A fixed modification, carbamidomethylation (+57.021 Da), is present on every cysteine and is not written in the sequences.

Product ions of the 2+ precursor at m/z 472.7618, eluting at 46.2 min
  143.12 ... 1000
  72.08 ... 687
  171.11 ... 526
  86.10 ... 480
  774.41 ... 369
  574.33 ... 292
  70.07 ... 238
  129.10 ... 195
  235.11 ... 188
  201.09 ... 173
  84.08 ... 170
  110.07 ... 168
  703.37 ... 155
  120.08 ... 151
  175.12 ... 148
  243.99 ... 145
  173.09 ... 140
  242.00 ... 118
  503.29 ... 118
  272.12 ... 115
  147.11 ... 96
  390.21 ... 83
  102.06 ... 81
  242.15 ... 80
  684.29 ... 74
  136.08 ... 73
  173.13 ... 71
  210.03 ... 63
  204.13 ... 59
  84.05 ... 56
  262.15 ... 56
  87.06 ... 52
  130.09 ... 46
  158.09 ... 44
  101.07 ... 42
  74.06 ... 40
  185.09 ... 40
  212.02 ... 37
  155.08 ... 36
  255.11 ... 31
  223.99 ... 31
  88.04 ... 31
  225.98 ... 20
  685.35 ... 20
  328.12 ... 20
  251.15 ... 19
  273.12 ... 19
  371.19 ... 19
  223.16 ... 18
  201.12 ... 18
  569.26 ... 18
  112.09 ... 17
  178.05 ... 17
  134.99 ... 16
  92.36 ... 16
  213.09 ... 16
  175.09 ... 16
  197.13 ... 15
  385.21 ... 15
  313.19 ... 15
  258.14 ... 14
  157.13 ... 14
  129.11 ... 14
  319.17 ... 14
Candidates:
1) AVAEALQSR (prob. 99%)
Modified residues: none | Calculated monoisotopic mass: 943.5087 Da | Error: +0.4 ppm | Measured neutral mass: 943.509 Da
Peak labels: imm(V) 72.08, imm(E-H2O) 84.05, imm(L/I) 86.10, imm(Q) 101.07, imm(E) 102.06, imm(R-NH3) 112.09, a2 143.12, y1-NH3 158.09, b2 171.11, AE-CO internal 173.09, y1 175.12, AE internal 201.09, b3 242.15, y2 262.15, AEA internal 272.12, ALQ internal 313.19, b4 371.19, AEAL internal 385.21, y3 390.21, y4 503.29, y5 574.33, y6-H2O 685.35, y6 703.37, y7 774.41

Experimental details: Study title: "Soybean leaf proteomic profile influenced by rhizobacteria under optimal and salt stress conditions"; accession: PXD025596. Source organism: Glycine max. Soybean seeds were inoculated with the rhizobacteria Rhizobium sp. SL42, Hydrogenophaga sp. SL48, or both, with or without Bradyrhizobium japonicum, and grown under optimal or 150 mM NaCl conditions. Leaf proteomes were compared between inoculated and control plants to study growth promotion and salt stress responses. The sample: material: leaf; setting: growth chamber, vermiculite; time: 28 days after planting. Protease for the digest: trypsin. Instrument of acquisition: Q Exactive HF.